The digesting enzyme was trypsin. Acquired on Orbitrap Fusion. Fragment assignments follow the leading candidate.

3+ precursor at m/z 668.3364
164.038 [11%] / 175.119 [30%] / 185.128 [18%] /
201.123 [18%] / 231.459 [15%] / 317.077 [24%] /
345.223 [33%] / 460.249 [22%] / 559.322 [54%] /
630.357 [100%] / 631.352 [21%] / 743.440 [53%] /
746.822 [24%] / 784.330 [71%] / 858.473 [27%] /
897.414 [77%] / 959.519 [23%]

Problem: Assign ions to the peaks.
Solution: 175.119 [y1]; 185.128 [LA internal]; 345.223 [y3]; 460.249 [y4]; 559.322 [y5]; 630.357 [y6]; 743.440 [y7]; 784.330 [b7]; 858.473 [y8]; 897.414 [b8]; 959.519 [y9]

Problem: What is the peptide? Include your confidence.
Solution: M(ox)HAELADLFTDIAVDAVR, near certain

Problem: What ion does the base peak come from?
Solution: The peak at m/z 630.357 is the ion y6, which here means the last 6 residues (AVDAVR), charge 1+.